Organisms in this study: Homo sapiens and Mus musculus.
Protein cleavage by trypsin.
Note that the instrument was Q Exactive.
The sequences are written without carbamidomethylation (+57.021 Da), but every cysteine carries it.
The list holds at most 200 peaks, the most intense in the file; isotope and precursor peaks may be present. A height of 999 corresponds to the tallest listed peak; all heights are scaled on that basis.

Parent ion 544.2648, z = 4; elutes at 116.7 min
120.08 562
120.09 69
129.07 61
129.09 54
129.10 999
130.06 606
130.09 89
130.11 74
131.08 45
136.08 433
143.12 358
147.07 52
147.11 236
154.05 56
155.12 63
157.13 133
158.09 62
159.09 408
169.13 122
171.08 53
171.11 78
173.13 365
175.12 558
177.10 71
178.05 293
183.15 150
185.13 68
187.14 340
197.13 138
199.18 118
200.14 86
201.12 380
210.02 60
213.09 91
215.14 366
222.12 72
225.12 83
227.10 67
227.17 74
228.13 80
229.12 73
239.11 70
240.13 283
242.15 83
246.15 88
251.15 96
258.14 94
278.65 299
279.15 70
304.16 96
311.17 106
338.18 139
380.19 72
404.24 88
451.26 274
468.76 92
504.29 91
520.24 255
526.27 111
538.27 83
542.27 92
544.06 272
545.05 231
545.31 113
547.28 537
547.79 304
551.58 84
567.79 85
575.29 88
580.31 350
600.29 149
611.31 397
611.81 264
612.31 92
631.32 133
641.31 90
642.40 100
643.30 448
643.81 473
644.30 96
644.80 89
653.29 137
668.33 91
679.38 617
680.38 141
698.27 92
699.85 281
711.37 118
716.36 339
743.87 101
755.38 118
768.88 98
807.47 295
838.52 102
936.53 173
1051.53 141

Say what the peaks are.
[(136.08, "imm(Y)"), (158.09, "y1-NH3"), (159.09, "imm(W)"), (175.12, "y1"), (240.13, "b2-H2O"), (258.14, "b2"), (311.17, "b3-H2O"), (338.18, "y2"), (451.26, "y3"), (468.76, "y7++"), (526.27, "y8++"), (580.31, "y4"), (611.31, "y10-CH4SO++"), (611.81, "y10-CH4SO++ iso1"), (612.31, "y10-CH4SO++ iso2"), (643.30, "y10++"), (643.81, "y10++ iso1"), (644.30, "y10++ iso2"), (679.38, "y5"), (680.38, "y5 iso1"), (699.85, "y11++"), (807.47, "y6"), (1051.53, "y8")]

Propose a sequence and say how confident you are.
EKASWSSLSM[Oxidation]DEKVELYR (prob. 0.99)

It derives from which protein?
Cytochrome c oxidase subunit 4 isoform 1, mitochondrial (COX4I1, P13073, Homo sapiens), residues 66 to 83.